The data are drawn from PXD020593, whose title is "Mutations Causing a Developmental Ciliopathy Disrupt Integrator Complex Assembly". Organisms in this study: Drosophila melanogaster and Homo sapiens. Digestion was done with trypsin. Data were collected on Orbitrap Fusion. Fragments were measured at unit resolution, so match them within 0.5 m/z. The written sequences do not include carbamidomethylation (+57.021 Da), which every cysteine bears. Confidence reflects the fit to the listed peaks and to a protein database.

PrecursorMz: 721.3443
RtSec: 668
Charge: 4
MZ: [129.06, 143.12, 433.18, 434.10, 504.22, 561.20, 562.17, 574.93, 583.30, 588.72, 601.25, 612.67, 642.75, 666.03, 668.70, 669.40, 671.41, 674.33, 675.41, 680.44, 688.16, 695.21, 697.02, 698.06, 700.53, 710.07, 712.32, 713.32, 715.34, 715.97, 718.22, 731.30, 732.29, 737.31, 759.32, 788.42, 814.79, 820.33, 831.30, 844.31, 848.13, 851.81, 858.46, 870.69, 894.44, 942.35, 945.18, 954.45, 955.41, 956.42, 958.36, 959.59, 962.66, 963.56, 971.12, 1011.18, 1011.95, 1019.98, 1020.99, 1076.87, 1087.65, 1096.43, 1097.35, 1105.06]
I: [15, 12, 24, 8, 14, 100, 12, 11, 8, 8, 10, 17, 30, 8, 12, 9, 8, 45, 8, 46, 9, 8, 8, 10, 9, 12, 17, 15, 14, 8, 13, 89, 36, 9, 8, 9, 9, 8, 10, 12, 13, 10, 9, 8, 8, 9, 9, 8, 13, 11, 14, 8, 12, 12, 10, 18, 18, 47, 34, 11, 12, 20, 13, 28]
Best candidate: EKQQQHYGSATEHNTNANIGLGASGNR
Est. probability: 90%
PTMs: none | Share of listed intensity explained: 45% | Source protein: La-related protein Larp4B (Larp4B, Q9I7T7) | Protein positions: 1498-1524 | Species: Drosophila melanogaster | Precursor neutral mass: 2881.348 Da | Order not shown by the fragments: E1-Y7, G8-N14, N16-A17, S24-R27
Peak annotations: y6 = 561.20, y8 = 731.30, b18^2+ = 1019.98, y7 = 674.33, y8 isotope = 732.29, b20^2+ = 1105.06, y4 = 433.18, y5 = 504.22, y10 = 958.36, y6 isotope = 562.17, y9 = 844.31, y20^2+ = 971.12, b7 or y19^2+ = 942.35, b20^3+ = 737.31, y7 isotope = 675.41, b14^2+ = 820.33, b15^2+ = 870.69, y4 isotope = 434.10